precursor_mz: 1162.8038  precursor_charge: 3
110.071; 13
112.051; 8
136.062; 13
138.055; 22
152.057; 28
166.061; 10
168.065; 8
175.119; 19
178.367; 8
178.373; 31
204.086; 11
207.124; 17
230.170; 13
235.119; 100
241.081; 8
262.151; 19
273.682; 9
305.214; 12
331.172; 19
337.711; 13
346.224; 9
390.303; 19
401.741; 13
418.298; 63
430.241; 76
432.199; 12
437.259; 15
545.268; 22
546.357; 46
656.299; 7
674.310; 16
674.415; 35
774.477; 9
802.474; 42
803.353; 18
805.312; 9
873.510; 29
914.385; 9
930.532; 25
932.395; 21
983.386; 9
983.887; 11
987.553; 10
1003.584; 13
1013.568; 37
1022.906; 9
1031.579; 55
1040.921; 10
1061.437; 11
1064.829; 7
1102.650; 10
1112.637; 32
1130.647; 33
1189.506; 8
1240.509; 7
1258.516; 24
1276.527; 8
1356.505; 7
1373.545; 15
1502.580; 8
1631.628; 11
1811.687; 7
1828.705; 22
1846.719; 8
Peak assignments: 175.119 y1 +R, 262.151 y2 +S, 418.298 b1 +(tmtpro)-I, 546.357 b2 +Q, 674.415 b3 +Q, 802.474 b4 +Q, 873.510 b5 +A, 930.532 b6 +G, 1031.579 b7 +T, 1130.647 b8 +V, 331.172 y3-H3PO4, 430.241 y4-H3PO4, 545.268 y5-H3PO4, 674.310 y6-H3PO4, 803.353 y7-H3PO4, 932.395 y8-H3PO4, 1061.437 y9-H3PO4, 1189.506 y10-H3PO4, 1356.505 y11-H3PO4, 1013.568 b7-H2O, 1112.637 b8-H2O, 390.303 a1, 774.477 a4, 1003.584 a7, 1102.650 a8, 207.124 PH-CO internal, 235.119 PH internal, 110.071 imm H, 305.214 cleaved tag
Peptide: (tmtpro)-IQQQAGTVPHS(ph)QEEDS(ph)QEEEEDVS(ph)SR
Match confidence: probable
Close rivals: none close
Molecular formula: C125[13C]7H212N37[15N]2O65P3 | Calculated monoisotopic mass: 3485.3871 Da | Error: +0.7 ppm | Intensity explained: 66% | Bond coverage: 10 of 25 | Observed mass: 3485.390 Da

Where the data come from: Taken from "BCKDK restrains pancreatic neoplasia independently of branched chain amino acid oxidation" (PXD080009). Organism: Mus musculus. Sample details: material: pancreas tissue; extract: phosphopeptide enrichment (Fe-NTA). Proteolytic enzyme: trypsin. Spectra from Orbitrap Fusion Lumos, fragmentation method HCD.